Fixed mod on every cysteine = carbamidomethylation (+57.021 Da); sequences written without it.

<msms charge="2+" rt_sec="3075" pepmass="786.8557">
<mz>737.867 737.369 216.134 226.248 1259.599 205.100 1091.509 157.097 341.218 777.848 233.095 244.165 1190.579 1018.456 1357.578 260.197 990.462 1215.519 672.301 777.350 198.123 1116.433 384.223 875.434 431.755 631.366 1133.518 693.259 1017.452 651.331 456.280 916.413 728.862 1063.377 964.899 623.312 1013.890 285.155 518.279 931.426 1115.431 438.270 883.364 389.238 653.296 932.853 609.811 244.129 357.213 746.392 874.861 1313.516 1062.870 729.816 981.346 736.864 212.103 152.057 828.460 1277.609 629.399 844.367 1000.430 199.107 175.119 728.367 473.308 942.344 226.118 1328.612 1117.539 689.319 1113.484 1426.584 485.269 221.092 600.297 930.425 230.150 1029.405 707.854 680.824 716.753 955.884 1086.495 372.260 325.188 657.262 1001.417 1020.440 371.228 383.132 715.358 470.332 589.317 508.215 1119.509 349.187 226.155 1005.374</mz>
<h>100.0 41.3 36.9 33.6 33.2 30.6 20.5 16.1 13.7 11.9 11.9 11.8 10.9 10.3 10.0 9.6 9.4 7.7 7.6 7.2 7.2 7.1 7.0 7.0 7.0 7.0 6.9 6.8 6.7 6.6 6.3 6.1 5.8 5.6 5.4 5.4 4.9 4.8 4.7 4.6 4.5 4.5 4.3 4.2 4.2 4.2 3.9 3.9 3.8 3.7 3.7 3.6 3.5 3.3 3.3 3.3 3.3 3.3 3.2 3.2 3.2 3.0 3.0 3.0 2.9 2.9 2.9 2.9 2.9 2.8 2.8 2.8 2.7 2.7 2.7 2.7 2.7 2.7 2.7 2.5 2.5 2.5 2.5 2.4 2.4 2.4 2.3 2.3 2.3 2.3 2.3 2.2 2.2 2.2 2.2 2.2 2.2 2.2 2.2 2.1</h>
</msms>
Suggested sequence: SKS(+79.97)VTDEDLEELK
Assignment confidence: 0.98
Modified residues: phosphorylation on S3 | Theoretical neutral mass: 1571.6968 Da | Matched intensity: 43% | Bonds covered: 10 of 12 | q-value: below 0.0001 | Order not fixed by the main ion series: S1-K2, L12-K13
Peak labels: 198.123 = b2-H2O, 199.107 = b2-NH3, 216.134 = b2, 260.197 = y2, 285.155 = b3-H3PO4, 371.228 = y3-H2O, 383.132 = b3, 384.223 = b4-H3PO4, 389.238 = y3, 485.269 = b5-H3PO4, 518.279 = y4, 600.297 = b6-H3PO4, 631.366 = y5, 657.262 = b11^2, 737.867 = prec-H3PO4^2, 746.392 = y6, 777.848 = prec-H2O^2, 844.367 = b8-H3PO4, 875.434 = y7, 942.344 = b8, 990.462 = y8, 1086.495 = b10-H3PO4, 1091.509 = y9, 1190.579 = y10, 1259.599 = y11-H3PO4, 1313.516 = b11, 1328.612 = b12-H3PO4, 1357.578 = y11

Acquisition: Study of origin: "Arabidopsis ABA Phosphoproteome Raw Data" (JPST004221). The sample under study is from Arabidopsis thaliana. Sample details: strain: Col-0; genotype: wild type; material: root; treatment: abscisic acid (ABA); dose: 50 µM; time: 0 min; extract: phosphopeptide enrichment (HAMMOC). The proteins were cleaved with trypsin. The spectra come from Q Exactive, and fragmentation was by HCD.